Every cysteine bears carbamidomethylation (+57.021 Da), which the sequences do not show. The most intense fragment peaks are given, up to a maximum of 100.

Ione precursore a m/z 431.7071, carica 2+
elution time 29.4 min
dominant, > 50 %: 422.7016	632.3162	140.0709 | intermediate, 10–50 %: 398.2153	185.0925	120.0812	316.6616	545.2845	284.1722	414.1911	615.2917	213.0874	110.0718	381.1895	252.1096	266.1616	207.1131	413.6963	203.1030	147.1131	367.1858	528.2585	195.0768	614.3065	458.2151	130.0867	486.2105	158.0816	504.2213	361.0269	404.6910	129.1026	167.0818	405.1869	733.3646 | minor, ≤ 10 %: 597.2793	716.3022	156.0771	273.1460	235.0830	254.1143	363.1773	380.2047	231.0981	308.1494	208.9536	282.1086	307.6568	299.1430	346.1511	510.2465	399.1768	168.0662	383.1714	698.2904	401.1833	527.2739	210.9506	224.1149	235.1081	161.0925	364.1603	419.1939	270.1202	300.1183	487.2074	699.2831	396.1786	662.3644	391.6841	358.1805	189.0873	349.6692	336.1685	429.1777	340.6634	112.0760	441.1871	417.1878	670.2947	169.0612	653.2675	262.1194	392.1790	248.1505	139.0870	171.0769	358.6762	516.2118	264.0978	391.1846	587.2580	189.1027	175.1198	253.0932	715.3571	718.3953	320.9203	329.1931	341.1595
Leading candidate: ETSFNHK - almost certain
PTMs: none
Molecular formula: C37H55N11O13
Calculated monoisotopic mass: 861.3981 Da
From protein: Plasma serine protease inhibitor (SERPINA5, P05154)
Location: 210-216
Measured neutral mass: 861.400 Da
Interpreted peaks:
  110.0718 imm H
  120.0812 imm F
  129.1026 y1-H2O
  130.0867 y1-NH3
  147.1131 y1
  161.0925 internal TS-CO
  171.0769 internal TS-H2O
  189.0873 internal TS
  203.1030 a2
  207.1131 internal SF-CO
  213.0874 b2-H2O
  224.1149 internal NH-CO
  231.0981 b2
  235.1081 internal SF
  252.1096 internal NH
  262.1194 internal FN
  266.1616 y2-H2O
  273.1460 y4 2+
  284.1722 y2
  300.1183 b3-H2O
  307.6568 y5-H2O 2+
  308.1494 y5-NH3 2+
  316.6616 y5 2+
  358.1805 y6-H2O 2+
  358.6762 y6-NH3 2+
  367.1858 y6 2+
  380.2047 y3-H2O
  381.1895 y3-NH3
  398.2153 y3
  399.1768 internal FNH
  422.7016 parent-H2O 2+
  486.2105 internal SFNH
  527.2739 y4-H2O
  528.2585 y4-NH3
  545.2845 y4
  614.3065 y5-H2O
  615.2917 y5-NH3
  632.3162 y5
  698.2904 b6-H2O
  715.3571 y6-H2O
  716.3022 b6
  733.3646 y6

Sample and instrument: This sample is of Homo sapiens origin. Fragmentation | HCD.